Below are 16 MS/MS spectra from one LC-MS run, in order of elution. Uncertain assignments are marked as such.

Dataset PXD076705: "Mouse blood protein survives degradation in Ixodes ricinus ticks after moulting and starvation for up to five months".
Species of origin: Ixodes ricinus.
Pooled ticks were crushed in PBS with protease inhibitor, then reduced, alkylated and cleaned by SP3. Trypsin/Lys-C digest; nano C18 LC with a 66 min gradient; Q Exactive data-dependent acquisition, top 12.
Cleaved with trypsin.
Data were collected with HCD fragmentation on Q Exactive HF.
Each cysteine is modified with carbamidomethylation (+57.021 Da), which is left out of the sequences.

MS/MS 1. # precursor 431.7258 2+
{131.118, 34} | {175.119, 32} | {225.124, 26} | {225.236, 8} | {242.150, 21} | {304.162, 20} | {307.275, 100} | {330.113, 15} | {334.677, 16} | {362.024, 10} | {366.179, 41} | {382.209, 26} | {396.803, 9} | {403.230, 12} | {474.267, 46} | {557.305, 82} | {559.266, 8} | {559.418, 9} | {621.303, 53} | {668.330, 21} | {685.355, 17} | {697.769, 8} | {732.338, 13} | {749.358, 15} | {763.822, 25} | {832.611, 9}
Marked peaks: 175.119 y1 +R, 304.162 y2 +E, 403.230 y3 +V, 474.267 y4 +A, 621.303 y5 +M(+15.99), 749.358 y6 +Q, 242.150 b2 +IQ, 557.305 y5-CH4SO, 732.338 y6-NH3, 366.179 y6-H2O 2+, 225.124 b2-NH3
Proposed sequence: IQM(+15.99)AVER 0.99
Modifications: oxidation on M3 | Monoisotopic mass: 861.4378 Da | Share of listed intensity explained: 53% | Observed mass: 861.437 Da

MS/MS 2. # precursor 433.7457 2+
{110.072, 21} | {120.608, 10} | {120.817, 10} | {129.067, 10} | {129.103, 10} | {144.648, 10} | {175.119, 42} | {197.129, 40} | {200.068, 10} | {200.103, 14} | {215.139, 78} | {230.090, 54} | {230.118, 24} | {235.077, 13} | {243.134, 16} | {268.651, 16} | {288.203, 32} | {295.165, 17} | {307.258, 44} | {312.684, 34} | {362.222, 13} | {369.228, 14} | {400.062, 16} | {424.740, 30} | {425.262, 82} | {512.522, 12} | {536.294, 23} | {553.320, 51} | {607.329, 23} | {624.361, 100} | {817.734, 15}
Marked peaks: 175.119 y1 +R, 288.203 y2 +L, 425.262 y3 +H, 553.320 y4 +Q, 624.361 y5 +A, 312.684 y5 2+, 369.228 y6 2+ +L, 243.134 b2 +EL, 536.294 y4-NH3, 268.651 y4-NH3 2+, 607.329 y5-NH3, 215.139 a2, 424.740 precursor-H2O 2+, 200.103 int AQ, 110.072 immonium H
Proposed sequence: ELAQHLR 0.98
Modifications: none | Monoisotopic mass: 865.4770 Da | Share of listed intensity explained: 65% | Observed mass: 865.477 Da

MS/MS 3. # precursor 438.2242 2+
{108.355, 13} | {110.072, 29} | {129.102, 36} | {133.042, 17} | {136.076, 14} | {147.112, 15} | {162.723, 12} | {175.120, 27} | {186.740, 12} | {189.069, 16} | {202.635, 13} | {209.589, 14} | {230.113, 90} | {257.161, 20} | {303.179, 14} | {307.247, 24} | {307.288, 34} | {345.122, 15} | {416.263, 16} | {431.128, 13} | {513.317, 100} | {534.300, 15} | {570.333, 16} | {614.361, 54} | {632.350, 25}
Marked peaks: 175.120 y1 +R, 303.179 y2 +Q, 416.263 y3 +L, 513.317 y4 +P, 257.161 y4 2+, 614.361 y5 +T, 345.122 b3-H2O, 133.042 a1
Proposed sequence: CTTPLQR 0.95
Modifications: only the fixed ones | Monoisotopic mass: 874.4331 Da | Share of listed intensity explained: 40% | Observed mass: 874.434 Da

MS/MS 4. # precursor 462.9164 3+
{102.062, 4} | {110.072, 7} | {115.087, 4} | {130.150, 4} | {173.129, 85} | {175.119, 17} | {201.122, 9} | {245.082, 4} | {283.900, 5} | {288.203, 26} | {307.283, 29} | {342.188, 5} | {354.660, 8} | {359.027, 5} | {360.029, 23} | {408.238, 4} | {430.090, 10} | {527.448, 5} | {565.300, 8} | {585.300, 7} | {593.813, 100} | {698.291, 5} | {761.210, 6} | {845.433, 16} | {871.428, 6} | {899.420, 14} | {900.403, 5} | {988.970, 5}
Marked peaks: 175.119 y1 +R, 288.203 y2 +L, 845.433 y7, 565.300 y9 2+ +QR, 593.813 y10 2+ +G, 201.122 b2 +SL, 585.300 y10-NH3 2+, 173.129 a2, 342.188 int GQR
Proposed sequence: SLGQRPTETELR 0.90
Modifications: none | Monoisotopic mass: 1385.7263 Da | Share of listed intensity explained: 64% | Observed mass: 1385.727 Da

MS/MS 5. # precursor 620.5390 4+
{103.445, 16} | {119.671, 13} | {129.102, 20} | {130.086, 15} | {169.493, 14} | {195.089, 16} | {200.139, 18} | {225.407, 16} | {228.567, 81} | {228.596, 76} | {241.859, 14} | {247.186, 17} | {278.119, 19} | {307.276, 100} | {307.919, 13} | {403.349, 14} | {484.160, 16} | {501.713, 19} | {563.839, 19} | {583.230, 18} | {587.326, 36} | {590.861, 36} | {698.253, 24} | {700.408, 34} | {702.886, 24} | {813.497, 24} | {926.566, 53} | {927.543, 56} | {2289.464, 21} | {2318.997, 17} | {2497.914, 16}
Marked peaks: 926.566 y9, 195.089 b2 +GH, 484.160 b4 +EC, 583.230 b5 +V, 698.253 b6 +D, 129.102 y1-H2O, 130.086 y1-NH3, 702.886 y13-NH3 2+
Proposed sequence: GHECVDCEAQETHPLVATAQVK 0.60
Observed mass: 2478.127 Da

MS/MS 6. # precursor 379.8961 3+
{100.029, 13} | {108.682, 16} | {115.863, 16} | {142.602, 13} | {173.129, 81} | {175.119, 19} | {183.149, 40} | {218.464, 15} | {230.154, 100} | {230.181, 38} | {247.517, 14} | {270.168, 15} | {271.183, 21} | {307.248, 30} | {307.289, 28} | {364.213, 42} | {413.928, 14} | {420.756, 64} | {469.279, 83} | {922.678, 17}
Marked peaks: 175.119 y1 +R, 271.183 y4 2+ +LPR, 364.213 y6 2+ +GE, 420.756 y7 2+ +L, 469.279 y8 2+ +P, 173.129 a2
Proposed sequence: TVPLGELPRR 0.95
Modifications: none | Monoisotopic mass: 1136.6666 Da | Share of listed intensity explained: 46% | Observed mass: 1136.666 Da

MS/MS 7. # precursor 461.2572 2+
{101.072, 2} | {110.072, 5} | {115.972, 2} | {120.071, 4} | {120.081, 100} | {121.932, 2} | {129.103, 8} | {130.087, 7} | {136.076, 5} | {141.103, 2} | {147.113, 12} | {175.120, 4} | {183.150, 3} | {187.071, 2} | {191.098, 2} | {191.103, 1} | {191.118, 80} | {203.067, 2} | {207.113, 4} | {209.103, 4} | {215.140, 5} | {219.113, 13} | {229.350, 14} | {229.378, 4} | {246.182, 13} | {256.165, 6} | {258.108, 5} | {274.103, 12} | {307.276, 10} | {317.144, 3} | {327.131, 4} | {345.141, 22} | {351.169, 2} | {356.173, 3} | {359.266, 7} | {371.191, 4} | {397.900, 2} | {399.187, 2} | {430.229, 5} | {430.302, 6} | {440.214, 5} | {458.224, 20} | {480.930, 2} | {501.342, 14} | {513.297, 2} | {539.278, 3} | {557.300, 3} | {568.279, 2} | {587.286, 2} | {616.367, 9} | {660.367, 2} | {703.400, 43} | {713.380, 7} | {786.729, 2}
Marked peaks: 147.113 y1 +K, 246.182 y2 +V, 359.266 y3 +L, 430.302 y4 +A, 501.342 y5 +A, 616.367 y6 +D, 703.400 y7 +S, 219.113 b2 +AF, 129.103 y1-H2O, 130.087 y1-NH3, 191.118 a2, 187.071 int DA, 203.067 int SD, 256.165 int AAL, 258.108 int DAA, 274.103 int SDA, 345.141 int SDAA, 371.191 int DAAL, 120.081 immonium F
Proposed sequence: AFSDAALVK 0.98
Modifications: none | Monoisotopic mass: 920.4967 Da | Share of listed intensity explained: 72% | Observed mass: 920.500 Da

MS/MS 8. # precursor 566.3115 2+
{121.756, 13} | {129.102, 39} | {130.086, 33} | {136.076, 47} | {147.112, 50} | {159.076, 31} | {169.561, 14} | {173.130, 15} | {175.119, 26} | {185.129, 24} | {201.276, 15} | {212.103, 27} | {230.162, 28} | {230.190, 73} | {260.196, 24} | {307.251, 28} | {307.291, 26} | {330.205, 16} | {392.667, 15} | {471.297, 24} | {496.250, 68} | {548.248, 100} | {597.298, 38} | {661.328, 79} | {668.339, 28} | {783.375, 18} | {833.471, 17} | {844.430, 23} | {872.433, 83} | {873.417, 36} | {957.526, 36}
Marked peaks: 147.112 y1 +K, 260.196 y2 +L, 471.297 y4 +PN, 548.248 b4, 661.328 b5 +L, 872.433 b7 +PN, 129.102 y1-H2O, 130.086 y1-NH3, 844.430 a7
Proposed sequence: RFEDLPNLK 0.80
Observed mass: 1130.608 Da

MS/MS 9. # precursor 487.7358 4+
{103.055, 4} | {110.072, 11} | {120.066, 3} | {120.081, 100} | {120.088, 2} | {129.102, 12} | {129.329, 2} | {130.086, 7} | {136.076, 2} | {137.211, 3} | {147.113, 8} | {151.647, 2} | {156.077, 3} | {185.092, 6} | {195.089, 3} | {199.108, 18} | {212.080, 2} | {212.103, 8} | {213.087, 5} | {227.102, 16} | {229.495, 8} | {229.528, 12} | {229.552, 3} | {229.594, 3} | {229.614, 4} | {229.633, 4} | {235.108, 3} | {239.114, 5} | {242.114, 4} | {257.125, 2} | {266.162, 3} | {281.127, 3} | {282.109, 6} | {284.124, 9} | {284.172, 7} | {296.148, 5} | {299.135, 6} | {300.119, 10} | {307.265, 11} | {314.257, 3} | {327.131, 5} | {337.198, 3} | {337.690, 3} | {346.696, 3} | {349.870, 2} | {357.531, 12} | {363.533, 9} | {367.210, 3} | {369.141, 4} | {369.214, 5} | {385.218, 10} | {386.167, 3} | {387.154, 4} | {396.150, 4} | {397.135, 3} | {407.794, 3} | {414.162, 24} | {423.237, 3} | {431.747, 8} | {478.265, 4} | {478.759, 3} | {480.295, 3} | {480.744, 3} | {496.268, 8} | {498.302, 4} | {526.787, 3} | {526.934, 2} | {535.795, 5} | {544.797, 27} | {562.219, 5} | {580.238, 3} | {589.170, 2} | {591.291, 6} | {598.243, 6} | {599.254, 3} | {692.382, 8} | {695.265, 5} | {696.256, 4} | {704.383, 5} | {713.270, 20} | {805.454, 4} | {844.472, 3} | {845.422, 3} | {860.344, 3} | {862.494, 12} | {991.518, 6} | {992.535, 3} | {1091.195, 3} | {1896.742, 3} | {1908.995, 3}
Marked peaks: none
Proposed sequence: unidentified
Observed mass: 1946.914 Da

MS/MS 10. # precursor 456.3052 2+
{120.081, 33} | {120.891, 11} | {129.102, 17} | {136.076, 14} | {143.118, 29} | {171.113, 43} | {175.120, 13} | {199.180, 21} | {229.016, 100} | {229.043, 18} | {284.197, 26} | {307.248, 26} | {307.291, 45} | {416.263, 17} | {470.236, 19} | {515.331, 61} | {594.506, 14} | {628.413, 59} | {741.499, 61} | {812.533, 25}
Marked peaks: 175.120 y1 +R, 416.263 y3 +IQ, 515.331 y4 +V, 628.413 y5 +L, 741.499 y6 +L, 812.533 y7 +A, 171.113 b2 +VA, 284.197 b3 +L, 143.118 a2
Proposed sequence: VALLVIQR 0.99
Modifications: none | Monoisotopic mass: 910.5964 Da | Share of listed intensity explained: 51% | Observed mass: 910.596 Da

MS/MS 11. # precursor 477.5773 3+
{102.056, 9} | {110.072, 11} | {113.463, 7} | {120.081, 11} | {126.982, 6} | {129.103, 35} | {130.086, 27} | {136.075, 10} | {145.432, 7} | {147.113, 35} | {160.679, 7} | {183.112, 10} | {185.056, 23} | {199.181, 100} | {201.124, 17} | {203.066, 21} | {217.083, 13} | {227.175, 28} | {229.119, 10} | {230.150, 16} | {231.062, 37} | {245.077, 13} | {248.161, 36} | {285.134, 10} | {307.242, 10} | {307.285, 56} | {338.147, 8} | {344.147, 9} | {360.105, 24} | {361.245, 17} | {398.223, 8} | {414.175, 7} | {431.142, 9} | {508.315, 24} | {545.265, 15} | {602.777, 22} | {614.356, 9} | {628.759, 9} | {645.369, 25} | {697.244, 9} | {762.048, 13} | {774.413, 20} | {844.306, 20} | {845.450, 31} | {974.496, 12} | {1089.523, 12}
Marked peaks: none
Proposed sequence: unknown
Observed mass: 1429.710 Da

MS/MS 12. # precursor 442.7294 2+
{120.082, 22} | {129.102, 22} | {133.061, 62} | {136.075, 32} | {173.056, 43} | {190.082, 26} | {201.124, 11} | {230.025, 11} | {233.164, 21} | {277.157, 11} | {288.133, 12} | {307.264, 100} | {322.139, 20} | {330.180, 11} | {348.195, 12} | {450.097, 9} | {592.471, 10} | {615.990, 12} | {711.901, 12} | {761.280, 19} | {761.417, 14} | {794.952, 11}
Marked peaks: 133.061 y1 +N, 190.082 y2 +G, 348.195 b3 +LFS, 173.056 y2-NH3, 330.180 b3-H2O, 233.164 a2, 277.157 int YL, 322.139 int SAY, 120.082 immonium F, 136.075 immonium Y
Proposed sequence: LFSAYLGN 0.50
Observed mass: 883.444 Da

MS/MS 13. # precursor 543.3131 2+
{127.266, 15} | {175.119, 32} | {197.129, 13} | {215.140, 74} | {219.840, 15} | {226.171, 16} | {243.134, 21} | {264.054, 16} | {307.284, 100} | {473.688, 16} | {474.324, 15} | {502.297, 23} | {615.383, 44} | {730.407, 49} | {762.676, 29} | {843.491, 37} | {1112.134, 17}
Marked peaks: 175.119 y1 +R, 502.297 y4 +VLD, 615.383 y5 +I, 843.491 y7 +VE, 243.134 b2 +EI, 215.140 a2
Proposed sequence: EIVEIVLDR 0.85
Modifications: none | Monoisotopic mass: 1084.6128 Da | Share of listed intensity explained: 43% | Observed mass: 1084.612 Da

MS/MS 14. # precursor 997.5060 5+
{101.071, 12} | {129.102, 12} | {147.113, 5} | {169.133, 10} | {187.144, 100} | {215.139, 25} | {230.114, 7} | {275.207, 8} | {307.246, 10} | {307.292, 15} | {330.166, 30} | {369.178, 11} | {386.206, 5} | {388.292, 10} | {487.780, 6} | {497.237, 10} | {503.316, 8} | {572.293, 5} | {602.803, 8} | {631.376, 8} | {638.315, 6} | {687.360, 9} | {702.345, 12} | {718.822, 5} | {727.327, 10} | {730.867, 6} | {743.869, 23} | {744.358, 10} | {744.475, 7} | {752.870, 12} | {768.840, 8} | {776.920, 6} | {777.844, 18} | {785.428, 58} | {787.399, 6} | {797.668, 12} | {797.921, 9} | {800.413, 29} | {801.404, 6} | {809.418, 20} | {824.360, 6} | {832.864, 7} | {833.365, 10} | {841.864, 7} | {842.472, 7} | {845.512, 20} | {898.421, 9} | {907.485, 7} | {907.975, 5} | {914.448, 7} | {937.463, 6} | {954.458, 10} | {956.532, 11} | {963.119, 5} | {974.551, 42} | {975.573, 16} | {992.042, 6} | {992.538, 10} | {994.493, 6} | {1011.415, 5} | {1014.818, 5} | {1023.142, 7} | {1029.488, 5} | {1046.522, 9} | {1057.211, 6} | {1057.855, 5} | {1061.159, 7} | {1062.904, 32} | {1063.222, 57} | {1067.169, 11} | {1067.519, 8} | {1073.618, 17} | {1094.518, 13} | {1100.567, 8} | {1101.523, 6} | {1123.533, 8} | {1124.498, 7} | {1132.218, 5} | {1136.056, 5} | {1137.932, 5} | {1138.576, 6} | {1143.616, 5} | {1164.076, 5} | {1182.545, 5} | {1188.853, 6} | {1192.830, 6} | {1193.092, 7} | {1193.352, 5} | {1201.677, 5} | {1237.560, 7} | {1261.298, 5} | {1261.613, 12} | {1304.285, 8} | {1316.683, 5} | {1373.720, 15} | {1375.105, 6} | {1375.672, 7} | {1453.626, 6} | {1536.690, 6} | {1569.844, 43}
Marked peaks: none
Proposed sequence: unknown
Observed mass: 4982.494 Da

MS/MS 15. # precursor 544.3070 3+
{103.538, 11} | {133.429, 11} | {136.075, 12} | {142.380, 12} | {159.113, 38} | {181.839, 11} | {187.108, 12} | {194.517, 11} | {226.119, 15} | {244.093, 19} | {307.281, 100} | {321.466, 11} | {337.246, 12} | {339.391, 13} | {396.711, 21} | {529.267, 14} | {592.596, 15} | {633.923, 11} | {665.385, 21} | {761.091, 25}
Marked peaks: 665.385 y5, 187.108 b2 +SV, 529.267 b5 +DQV, 159.113 a2, 136.075 immonium Y
Proposed sequence: SVDQVPQLVELYLK 0.60
Observed mass: 1629.899 Da

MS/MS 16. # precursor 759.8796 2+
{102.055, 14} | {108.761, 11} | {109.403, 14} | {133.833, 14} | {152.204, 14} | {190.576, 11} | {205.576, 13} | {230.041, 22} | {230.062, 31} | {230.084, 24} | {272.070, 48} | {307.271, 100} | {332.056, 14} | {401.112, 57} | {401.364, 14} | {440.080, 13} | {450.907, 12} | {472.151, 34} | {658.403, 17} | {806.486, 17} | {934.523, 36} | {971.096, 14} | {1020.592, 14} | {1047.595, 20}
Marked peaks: 934.523 y8, 272.070 b2 +(-17.03)-QC, 401.112 b3 +E, 102.055 immonium E
Proposed sequence: (-17.03)-QCELAILPTFESK 0.40
Observed mass: 1517.745 Da